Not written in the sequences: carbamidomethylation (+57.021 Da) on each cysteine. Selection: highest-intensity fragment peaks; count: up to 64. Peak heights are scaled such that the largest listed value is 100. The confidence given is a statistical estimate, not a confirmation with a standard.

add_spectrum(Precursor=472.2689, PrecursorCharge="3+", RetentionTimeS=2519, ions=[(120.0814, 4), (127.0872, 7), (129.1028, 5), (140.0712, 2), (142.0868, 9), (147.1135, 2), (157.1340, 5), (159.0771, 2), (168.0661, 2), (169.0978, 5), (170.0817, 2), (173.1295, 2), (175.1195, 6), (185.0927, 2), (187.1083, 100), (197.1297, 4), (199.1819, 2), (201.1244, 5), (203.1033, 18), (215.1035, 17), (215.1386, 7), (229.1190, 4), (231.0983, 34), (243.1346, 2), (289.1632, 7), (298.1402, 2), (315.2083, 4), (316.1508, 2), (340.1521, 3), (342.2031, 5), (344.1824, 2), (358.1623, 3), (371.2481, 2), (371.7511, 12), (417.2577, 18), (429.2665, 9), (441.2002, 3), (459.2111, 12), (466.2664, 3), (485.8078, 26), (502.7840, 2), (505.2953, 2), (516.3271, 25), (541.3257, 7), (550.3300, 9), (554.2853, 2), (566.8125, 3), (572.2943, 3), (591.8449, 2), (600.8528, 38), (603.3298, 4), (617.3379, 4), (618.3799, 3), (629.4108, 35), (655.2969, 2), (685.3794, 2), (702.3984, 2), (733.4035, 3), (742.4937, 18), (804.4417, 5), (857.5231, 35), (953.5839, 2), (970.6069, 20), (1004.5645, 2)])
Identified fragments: 175.12 -> y1 +R | 289.16 -> y2 +N | 417.26 -> y3 +K | 516.33 -> y4 +V | 629.41 -> y5 +L | 315.21 -> y5 2+ | 742.49 -> y6 +I | 371.75 -> y6 2+ | 857.52 -> y7 +D | 429.27 -> y7 2+ | 970.61 -> y8 +I | 485.81 -> y8 2+ | 550.33 -> y9 2+ +E | 600.85 -> y10 2+ +T | 215.10 -> b2 +DV | 316.15 -> b3 +T | 953.58 -> y8-NH3 | 541.33 -> y9-H2O 2+ | 591.84 -> y10-H2O 2+ | 298.14 -> b3-H2O | 655.30 -> b6-H2O | 187.11 -> a2 | 466.27 -> precursor-H2O 3+ | 173.13 -> int(VT-CO) | 201.12 -> int(VT) | 203.10 -> int(TE-CO) | 215.14 -> int(EI-CO) | 229.12 -> int(ID) | 231.10 -> int(TE) | 243.13 -> int(EI) | 340.15 -> int(EID-H2O) | 342.20 -> int(IDI) | 344.18 -> int(TEI) | 358.16 -> int(EID) | 459.21 -> int(TEID)
Ranking:
* DVTEIDILVKNR [secure]
Modifications: none; Molecular formula: C61H107N17O21; Precursor error: +1.5 ppm; Matched intensity: 84%; Bond coverage: 10 of 11; Protein match: Glycoprotein integral membrane protein 1 (GINM1, Q9NU53); Protein positions: 148-159; Protein's organism: Homo sapiens

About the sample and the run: Species sampled: Homo sapiens. Digested with trypsin. These are HCD spectra.